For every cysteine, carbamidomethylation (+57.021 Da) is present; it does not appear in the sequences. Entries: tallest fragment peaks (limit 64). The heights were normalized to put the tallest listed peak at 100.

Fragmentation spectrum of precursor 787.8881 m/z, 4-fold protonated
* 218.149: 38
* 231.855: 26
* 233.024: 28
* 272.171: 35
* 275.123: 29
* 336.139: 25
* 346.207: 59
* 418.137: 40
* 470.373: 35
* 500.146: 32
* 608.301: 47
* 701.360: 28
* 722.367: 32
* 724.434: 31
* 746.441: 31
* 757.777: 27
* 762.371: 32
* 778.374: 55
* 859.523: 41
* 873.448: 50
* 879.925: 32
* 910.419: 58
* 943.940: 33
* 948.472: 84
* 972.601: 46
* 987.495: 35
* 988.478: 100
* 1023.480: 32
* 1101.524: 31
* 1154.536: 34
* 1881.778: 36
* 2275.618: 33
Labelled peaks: y8 = 948.472, b8 = 910.419, y6 = 778.374, int. CQE = 418.137, b10 = 1154.536, b9 = 1023.480, b15^2 = 879.925
Call: KTASYETELMVPHRDPITMAVCQEITK - toss-up
Precursor neutral mass: 3147.523 Da

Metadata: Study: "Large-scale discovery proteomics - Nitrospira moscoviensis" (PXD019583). The biological material was derived from Nitrospira moscoviensis. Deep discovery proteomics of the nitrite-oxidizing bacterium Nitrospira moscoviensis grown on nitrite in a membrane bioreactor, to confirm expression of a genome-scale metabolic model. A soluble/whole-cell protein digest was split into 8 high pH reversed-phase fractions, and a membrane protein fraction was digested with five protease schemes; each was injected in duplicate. Conditions of this sample: run type: fraction series; strain: M-1; genome: NZ_CP011801.1; material: cells; medium: NOB mineral salts medium with nitrite; setting: membrane bioreactor, steady state; extract: soluble protein fraction, high pH reversed-phase fractionated; fraction: high pH fraction 6. The enzyme used for digestion was trypsin. Spectra from Q Exactive.